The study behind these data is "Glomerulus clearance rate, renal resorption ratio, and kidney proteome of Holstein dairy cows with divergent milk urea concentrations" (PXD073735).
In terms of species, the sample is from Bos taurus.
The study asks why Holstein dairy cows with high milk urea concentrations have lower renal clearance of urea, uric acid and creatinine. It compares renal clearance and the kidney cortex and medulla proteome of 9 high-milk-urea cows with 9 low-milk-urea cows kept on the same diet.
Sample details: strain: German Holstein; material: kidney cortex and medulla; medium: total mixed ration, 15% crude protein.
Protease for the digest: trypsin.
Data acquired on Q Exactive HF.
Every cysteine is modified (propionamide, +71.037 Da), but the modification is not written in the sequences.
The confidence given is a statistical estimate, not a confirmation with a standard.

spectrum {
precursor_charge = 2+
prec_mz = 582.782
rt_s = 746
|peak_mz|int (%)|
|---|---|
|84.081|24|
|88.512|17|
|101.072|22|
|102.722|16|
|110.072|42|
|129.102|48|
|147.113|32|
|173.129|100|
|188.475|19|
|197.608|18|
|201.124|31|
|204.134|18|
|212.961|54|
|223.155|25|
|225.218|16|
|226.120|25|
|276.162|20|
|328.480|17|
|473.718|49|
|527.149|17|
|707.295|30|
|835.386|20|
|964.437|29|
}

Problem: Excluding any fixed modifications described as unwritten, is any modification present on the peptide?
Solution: Modifications to report: none.

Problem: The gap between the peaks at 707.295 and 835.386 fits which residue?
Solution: For a gap of 128.091, the match is lysine (K), with residue mass 128.095.

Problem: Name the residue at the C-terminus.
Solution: Lysine (K)

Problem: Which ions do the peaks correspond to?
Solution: 147.113 = y(1) | 204.134 = y(2) | 707.295 = y(6) | 835.386 = y(7) | 964.437 = y(8) | 201.124 = b(2) | 129.102 = y(1)-H2O | 473.718 = y(8)-H2O++ | 173.129 = a(2) | 84.081 = imm K-NH3

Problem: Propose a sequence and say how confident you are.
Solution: SIEKEENMGK (confident)

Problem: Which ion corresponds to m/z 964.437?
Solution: m/z 964.437 is due to y(8), that is, the last 8 residues (EKEENMGK), charge 1+.